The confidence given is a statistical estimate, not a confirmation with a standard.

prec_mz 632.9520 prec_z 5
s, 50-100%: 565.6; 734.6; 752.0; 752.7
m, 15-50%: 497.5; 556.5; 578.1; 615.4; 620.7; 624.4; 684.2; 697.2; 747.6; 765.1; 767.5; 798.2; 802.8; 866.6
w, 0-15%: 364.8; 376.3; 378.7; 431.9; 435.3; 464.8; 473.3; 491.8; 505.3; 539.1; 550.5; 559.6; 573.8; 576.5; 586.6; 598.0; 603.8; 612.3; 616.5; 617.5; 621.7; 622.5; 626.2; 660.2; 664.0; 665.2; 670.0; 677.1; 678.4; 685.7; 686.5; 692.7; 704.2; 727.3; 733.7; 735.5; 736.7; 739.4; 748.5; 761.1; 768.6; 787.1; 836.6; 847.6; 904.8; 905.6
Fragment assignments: y1 376.3, y3(2+) 431.9, b6(2+) 491.8, y2 505.3, b7(2+) 556.5, y10(3+) 565.6, y5(2+) 578.1, y11(3+) 603.8, b8(2+) 620.7, y13(3+) 684.2, y14(3+) 727.3, b10(2+) 734.6, b4-17 739.4, y8(2+) 747.6, y15(3+) 765.1, y9(2+) 798.2, y10(2+) 847.6
Proposed sequence: [TMT6plex]-RIQEIIEQLDVTTSEYEK[TMT6plex]EK[TMT6plex] and a sodium ion in place of a proton (+21.982 Da), position not fixed by the fragments, 0.90
Protein match: 60 kDa heat shock protein, mitochondrial (HSPD1, P10809)
Position in protein: 370-389
Protein's organism: Homo sapiens
Observed mass: 3159.724 Da

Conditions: Species: Homo sapiens. Digestion protease: trypsin. Acquired on Orbitrap Fusion Lumos with CID. The fragment scans are low resolution (about ±0.5 m/z).